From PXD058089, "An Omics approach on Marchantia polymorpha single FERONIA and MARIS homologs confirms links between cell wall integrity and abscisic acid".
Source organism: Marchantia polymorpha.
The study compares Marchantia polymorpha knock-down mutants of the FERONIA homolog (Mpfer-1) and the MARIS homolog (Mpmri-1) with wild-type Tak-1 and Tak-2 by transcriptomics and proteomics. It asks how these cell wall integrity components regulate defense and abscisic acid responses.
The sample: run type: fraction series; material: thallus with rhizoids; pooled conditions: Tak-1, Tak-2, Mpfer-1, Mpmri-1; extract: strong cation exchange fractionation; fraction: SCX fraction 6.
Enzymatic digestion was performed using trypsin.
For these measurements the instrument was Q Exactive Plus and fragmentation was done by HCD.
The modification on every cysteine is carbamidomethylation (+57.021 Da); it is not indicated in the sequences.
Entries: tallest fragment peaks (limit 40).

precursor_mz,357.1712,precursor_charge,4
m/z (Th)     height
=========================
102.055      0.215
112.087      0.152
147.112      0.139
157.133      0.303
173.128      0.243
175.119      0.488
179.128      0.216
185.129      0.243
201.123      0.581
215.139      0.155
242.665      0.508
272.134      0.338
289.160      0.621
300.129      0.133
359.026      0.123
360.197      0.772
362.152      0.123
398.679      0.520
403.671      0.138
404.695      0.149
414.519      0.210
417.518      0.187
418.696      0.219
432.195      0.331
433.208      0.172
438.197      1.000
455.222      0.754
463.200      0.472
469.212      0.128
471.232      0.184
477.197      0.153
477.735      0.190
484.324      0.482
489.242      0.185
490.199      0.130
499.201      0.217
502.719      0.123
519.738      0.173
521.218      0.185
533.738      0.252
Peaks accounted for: immonium E = 102.06, immonium R-NH3 = 112.09, a2 = 157.13, y1 = 175.12, b2 = 185.13, y2-NH3 = 272.13, y2 = 289.16, y3 = 360.20, y4-H2O = 471.23, y4 = 489.24, y9++ = 521.22
Putative peptide: LASIGLENTEANR + a calcium ion in place of two protons (+37.947 Da) (site open)
Probability: 90%
Taxon: Marchantia polymorpha; Observed mass: 1424.656 Da